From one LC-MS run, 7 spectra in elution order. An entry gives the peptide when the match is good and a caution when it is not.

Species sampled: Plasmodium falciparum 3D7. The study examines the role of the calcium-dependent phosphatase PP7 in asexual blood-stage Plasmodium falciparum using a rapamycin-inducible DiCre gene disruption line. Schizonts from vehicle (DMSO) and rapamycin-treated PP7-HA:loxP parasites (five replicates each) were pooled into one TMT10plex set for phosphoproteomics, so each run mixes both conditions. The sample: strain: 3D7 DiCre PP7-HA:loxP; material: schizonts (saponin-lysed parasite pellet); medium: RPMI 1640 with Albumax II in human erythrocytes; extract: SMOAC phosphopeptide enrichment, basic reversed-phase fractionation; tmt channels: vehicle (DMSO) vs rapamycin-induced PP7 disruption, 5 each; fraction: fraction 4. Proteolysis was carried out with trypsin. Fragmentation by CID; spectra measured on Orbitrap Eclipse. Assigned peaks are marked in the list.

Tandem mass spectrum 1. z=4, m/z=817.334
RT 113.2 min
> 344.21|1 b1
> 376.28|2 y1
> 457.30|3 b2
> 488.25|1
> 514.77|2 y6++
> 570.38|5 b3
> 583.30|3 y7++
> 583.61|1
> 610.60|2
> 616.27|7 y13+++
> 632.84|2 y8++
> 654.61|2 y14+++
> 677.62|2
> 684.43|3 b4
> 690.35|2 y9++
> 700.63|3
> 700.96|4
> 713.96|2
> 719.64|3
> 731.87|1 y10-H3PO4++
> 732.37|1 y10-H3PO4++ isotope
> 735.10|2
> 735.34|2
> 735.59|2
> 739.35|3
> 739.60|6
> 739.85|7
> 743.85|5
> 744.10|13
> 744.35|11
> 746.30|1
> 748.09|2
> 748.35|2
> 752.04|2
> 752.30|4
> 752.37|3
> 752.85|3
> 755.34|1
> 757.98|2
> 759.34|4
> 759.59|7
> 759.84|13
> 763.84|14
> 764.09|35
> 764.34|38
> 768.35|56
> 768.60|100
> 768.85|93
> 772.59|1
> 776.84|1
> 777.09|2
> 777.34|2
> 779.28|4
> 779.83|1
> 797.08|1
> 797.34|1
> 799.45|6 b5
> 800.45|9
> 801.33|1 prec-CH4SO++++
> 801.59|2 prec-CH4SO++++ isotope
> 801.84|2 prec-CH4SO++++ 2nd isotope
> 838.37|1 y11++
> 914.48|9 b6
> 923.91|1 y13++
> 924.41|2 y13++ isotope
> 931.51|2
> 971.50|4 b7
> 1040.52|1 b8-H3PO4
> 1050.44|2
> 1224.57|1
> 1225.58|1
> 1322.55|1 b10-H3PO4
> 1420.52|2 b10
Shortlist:
1. [TMT6plex]-NILNDDGS[Phospho]S[Phospho]DGNDT[Phospho]DVHSM[Oxidation]FDRK[TMT6plex] (prob. 90%)
Intensity explained: 12%
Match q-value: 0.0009
Protein match: cAMP-dependent protein kinase regulatory subunit (PF3D7_1223100, Q7KQK0)
Order not fixed by the main ion series: G11-N12, D13-T14, S18-R22

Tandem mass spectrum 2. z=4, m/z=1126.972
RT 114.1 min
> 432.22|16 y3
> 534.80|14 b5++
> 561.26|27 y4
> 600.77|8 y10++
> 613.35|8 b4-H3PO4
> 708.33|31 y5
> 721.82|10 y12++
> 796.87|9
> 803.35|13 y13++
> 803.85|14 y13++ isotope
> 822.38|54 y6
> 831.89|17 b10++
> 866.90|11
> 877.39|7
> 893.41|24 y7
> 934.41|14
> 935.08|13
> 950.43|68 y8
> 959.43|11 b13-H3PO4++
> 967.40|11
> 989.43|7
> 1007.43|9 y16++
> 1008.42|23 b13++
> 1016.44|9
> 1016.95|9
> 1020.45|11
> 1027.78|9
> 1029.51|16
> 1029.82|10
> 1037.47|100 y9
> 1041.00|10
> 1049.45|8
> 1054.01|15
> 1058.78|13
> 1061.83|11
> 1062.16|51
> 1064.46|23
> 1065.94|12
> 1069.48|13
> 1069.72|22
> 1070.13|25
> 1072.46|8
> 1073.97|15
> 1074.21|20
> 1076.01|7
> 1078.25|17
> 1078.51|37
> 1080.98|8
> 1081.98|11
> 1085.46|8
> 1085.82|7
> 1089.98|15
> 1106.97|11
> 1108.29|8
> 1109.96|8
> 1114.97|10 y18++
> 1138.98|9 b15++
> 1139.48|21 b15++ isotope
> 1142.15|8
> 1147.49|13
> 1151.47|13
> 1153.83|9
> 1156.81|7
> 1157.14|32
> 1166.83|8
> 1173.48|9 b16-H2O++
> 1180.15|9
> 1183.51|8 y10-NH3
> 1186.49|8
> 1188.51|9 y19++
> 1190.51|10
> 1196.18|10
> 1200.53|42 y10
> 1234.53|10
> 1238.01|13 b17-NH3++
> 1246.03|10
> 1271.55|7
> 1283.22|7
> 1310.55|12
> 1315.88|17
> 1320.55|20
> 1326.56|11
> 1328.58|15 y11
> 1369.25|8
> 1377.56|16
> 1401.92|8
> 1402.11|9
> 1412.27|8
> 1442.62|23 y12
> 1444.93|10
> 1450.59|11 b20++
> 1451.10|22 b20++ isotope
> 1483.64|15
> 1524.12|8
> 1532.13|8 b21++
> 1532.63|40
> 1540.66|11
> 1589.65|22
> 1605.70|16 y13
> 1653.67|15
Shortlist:
1. [TMT6plex]-QS[Phospho]SVK[TMT6plex]S[Phospho]QNNAS[Phospho]GENFSQM[Oxidation]NFYNQYSGANFEQER (prob. 55%)
2. [TMT6plex]-QSS[Phospho]VK[TMT6plex]S[Phospho]QNNAS[Phospho]GENFSQM[Oxidation]NFYNQYSGANFEQER (prob. 35%)
Protein match: Inner membrane complex protein 1c, putative (PF3D7_1003600, Q8IK01)

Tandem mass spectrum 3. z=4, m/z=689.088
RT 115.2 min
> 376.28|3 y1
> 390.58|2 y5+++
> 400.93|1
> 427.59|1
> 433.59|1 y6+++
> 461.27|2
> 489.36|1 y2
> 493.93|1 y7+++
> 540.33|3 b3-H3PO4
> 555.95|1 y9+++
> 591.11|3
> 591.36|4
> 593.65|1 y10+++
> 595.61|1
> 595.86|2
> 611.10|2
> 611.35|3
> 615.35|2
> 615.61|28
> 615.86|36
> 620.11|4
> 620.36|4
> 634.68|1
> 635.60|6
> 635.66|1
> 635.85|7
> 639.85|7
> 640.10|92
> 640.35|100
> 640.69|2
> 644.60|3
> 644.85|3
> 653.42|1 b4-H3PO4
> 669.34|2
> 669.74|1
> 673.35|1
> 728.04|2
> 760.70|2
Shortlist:
1. [TMT6plex]-NIT[Phospho]IGS[Phospho]LADT[Phospho]EK[TMT6plex]RS[Phospho]IK[TMT6plex] (prob. 85%)
2. none of these (prob. 15%)
Intensity explained: 4%
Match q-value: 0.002
Protein match: Uncharacterized protein (PF3D7_1227700, Q8I5E1)
Order not fixed by the main ion series: N1-S6, A8-D9, K12-S14

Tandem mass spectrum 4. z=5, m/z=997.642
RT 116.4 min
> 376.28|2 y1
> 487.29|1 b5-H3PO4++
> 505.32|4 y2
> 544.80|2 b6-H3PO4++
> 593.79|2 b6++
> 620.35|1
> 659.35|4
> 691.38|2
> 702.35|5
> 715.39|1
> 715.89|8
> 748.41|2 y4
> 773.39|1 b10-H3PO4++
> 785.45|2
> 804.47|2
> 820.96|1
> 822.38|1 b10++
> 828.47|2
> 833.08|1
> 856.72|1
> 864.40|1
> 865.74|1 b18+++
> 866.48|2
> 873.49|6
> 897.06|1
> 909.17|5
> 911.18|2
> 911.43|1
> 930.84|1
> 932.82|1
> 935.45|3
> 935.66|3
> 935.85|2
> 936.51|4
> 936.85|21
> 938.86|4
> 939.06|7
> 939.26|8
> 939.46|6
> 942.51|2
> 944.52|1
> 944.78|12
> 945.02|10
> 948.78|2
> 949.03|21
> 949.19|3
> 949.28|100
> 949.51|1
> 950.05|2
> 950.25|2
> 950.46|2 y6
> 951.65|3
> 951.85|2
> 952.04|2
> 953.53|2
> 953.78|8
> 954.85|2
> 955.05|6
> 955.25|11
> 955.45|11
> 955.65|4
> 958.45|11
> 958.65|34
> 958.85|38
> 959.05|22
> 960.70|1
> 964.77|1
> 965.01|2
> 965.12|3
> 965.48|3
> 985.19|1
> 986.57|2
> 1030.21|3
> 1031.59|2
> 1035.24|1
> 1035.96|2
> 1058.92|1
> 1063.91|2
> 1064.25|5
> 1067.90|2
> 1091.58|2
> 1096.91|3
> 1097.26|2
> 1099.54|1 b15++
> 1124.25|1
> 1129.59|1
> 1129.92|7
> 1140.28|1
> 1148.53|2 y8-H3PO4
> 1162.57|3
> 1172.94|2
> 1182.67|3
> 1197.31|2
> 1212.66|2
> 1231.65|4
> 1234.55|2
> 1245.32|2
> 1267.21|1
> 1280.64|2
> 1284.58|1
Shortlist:
1. [TMT6plex]-K[TMT6plex]S[Phospho]ETSDINDDLINVDMHEFS[Phospho]NNEK[TMT6plex]DES[Phospho]SDENEK[TMT6plex] (prob. 30%)
2. [TMT6plex]-K[TMT6plex]SETS[Phospho]DINDDLINVDMHEFS[Phospho]NNEK[TMT6plex]DES[Phospho]SDENEK[TMT6plex] (prob. 30%)
3. [TMT6plex]-K[TMT6plex]SET[Phospho]SDINDDLINVDMHEFS[Phospho]NNEK[TMT6plex]DES[Phospho]SDENEK[TMT6plex] (prob. 15%)
4. [TMT6plex]-K[TMT6plex]S[Phospho]ETSDINDDLINVDMHEFS[Phospho]NNEK[TMT6plex]DESS[Phospho]DENEK[TMT6plex] (prob. 5%)
5. none of these (prob. 20%)

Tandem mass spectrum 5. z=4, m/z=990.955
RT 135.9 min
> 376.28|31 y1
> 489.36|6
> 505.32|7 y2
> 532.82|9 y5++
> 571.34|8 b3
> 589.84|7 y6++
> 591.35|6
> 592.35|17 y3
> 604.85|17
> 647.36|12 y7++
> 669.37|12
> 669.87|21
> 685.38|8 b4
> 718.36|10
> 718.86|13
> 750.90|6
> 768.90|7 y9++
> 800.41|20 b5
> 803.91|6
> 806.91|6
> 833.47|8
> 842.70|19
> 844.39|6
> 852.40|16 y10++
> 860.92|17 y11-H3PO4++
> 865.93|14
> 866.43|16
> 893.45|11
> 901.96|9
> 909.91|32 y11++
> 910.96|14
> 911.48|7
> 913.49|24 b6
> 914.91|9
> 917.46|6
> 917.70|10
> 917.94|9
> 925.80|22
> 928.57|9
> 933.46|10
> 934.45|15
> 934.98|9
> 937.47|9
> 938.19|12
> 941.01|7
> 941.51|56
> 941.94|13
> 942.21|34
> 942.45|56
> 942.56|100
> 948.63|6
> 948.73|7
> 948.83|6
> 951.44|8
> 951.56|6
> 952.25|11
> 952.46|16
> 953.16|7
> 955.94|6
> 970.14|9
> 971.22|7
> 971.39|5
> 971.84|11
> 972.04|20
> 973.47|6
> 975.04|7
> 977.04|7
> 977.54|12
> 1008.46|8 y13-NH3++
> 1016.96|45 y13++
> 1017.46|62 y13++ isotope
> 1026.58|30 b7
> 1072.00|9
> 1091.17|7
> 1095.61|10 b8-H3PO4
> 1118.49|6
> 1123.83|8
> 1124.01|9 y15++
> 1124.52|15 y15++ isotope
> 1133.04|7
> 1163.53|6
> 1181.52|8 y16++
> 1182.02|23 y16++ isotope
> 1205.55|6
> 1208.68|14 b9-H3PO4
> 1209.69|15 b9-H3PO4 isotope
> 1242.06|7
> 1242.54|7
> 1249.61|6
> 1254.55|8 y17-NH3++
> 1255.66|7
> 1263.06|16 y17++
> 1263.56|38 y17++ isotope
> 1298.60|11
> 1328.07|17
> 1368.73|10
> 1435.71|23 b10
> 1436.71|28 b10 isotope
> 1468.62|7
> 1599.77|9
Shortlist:
1. [TMT6plex]-NNLNDLLS[Phospho]LEYDDVDVDS[Phospho]NEDNDK[TMT6plex]SEK[TMT6plex] with an M+1 precursor (prob. 99%)
Intensity explained: 39%
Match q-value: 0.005
Protein match: Uncharacterized protein (PF3D7_1354900, Q8IDF2)
Order not fixed by the main ion series: N1-L3, S8-E10, D13-V14, D15-V16, N19-E20, D23-K24

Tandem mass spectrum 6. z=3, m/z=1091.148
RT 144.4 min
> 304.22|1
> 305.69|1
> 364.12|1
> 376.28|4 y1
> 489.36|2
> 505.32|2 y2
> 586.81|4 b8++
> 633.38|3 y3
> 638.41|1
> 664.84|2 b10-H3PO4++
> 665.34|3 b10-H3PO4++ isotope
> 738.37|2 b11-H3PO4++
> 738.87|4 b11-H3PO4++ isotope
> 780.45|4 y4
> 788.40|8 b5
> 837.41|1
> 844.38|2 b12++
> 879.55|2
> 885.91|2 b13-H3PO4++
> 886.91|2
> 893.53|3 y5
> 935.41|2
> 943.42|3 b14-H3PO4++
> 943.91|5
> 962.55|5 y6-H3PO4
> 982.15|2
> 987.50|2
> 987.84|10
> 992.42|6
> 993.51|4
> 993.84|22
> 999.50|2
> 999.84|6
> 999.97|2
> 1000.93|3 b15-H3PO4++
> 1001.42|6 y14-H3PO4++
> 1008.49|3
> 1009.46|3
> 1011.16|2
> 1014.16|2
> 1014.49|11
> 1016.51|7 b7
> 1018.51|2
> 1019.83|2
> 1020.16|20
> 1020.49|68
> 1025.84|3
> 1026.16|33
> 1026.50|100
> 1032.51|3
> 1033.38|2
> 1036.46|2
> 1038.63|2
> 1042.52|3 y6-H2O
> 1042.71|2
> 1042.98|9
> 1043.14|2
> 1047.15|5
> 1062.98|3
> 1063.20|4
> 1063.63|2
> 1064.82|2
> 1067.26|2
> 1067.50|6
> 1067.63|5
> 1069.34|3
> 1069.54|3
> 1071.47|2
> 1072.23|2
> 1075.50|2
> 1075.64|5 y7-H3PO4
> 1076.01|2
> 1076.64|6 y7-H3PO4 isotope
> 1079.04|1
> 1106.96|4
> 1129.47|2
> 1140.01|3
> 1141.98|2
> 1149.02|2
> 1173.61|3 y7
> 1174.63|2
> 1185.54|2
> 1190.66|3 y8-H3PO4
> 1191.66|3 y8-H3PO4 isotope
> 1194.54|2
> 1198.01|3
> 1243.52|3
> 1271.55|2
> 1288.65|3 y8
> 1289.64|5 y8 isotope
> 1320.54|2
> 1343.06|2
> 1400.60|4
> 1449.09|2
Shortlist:
1. [TMT6plex]-NSELDIDRSS[Phospho]FNT[Phospho]DDLS[Phospho]LFQEK[TMT6plex] (prob. 55%)
2. [TMT6plex]-NSELDIDRS[Phospho]SFNT[Phospho]DDLS[Phospho]LFQEK[TMT6plex] (prob. 45%)
Protein match: Uncharacterized protein (PF3D7_1464500, Q8IKJ2)

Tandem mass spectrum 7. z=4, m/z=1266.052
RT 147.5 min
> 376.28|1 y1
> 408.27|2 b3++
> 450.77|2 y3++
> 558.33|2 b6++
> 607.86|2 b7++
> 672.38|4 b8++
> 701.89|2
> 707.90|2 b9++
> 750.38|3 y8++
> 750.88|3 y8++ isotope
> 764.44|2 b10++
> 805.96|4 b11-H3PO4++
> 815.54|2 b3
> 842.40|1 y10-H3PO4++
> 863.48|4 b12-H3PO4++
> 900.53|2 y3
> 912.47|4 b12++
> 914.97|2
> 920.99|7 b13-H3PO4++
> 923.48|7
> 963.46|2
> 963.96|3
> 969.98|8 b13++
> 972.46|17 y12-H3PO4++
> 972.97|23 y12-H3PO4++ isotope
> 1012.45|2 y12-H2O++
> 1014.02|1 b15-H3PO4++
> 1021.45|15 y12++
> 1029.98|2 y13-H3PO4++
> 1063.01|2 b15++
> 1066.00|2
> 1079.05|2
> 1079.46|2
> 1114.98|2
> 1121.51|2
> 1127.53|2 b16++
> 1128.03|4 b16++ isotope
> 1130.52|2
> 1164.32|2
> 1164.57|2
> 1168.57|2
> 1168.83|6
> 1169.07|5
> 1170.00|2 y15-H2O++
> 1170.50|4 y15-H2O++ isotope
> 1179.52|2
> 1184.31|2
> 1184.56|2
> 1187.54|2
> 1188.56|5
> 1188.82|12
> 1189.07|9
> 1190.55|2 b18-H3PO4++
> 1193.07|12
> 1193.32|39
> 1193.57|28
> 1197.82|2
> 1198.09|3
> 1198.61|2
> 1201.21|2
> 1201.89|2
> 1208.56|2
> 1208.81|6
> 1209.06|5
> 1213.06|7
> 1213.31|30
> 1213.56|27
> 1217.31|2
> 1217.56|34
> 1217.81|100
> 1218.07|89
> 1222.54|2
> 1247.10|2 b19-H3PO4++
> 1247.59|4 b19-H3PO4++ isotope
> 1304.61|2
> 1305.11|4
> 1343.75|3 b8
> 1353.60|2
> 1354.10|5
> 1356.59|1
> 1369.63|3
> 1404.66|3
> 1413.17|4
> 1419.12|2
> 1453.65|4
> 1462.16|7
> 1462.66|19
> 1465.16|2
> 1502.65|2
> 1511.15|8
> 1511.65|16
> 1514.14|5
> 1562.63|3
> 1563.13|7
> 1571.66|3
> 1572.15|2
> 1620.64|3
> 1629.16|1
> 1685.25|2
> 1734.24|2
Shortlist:
1. [TMT6plex]-LK[TMT6plex]DEGNVEALT[Phospho]DDGEEGS[Phospho]INEADPYS[Phospho]DYFSSDS[Phospho]K[TMT6plex]K[TMT6plex] (prob. 60%)
2. [TMT6plex]-LK[TMT6plex]DEGNVEALT[Phospho]DDGEEGS[Phospho]INEADPYSDYFSS[Phospho]DS[Phospho]K[TMT6plex]K[TMT6plex] (prob. 10%)
3. [TMT6plex]-LK[TMT6plex]DEGNVEALT[Phospho]DDGEEGS[Phospho]INEADPYSDYFS[Phospho]SDS[Phospho]K[TMT6plex]K[TMT6plex] (prob. 10%)
4. none of these (prob. 20%)